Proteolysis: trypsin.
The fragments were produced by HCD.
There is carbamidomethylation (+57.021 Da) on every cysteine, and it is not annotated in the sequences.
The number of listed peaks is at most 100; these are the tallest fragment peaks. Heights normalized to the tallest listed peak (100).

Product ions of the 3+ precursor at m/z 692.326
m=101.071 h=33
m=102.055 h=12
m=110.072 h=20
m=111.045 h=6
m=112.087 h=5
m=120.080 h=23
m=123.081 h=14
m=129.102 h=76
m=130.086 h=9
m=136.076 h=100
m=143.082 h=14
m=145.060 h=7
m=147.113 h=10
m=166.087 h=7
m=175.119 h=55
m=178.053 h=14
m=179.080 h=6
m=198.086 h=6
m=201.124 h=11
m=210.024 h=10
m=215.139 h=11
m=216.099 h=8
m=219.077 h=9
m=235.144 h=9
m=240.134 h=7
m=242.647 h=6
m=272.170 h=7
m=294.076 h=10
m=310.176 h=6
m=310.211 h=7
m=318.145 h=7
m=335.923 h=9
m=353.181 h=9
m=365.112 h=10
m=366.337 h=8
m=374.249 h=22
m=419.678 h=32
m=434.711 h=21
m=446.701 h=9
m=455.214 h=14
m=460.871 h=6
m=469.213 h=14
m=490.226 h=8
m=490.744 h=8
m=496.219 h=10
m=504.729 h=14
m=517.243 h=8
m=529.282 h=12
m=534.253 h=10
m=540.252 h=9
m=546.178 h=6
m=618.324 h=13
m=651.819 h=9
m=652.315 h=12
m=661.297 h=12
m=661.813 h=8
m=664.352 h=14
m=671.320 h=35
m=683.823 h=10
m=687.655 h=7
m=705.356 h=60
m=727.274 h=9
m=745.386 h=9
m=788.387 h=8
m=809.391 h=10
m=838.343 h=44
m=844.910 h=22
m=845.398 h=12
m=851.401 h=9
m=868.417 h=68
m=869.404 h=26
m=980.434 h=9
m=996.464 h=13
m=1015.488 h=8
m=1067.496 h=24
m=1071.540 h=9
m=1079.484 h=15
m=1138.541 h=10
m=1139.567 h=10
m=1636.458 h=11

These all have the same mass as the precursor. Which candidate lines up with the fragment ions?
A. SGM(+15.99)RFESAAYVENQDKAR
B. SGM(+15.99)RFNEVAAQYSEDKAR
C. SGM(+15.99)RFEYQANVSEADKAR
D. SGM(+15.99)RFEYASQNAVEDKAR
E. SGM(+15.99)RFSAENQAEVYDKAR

B: SGM(+15.99)RFNEVAAQYSEDKAR. Matches among the b and y ions: 3 for A, 19 for B, 3 for C, 4 for D and 4 for E.

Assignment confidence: very high
Peak identities:
  101.071 imm. Q
  102.055 imm. E
  112.087 imm. R-NH3
  120.080 imm. F
  136.076 imm. Y
  143.082 int(AA)
  145.060 b2
  175.119 y1
  353.181 y6++
  374.249 y3
  419.678 b7++
  434.711 y7++
  469.213 b8++
  490.226 y8-NH3++
  496.219 b9-NH3++
  504.729 b9++
  534.253 y9++
  540.252 b10++
  618.324 y5
  683.823 y12++
  705.356 y6
  838.343 b7
  851.401 y7-NH3
  868.417 y7
  996.464 y8
  1015.488 b10-CH4SO
  1067.496 y9
  1079.484 b10
  1138.541 y10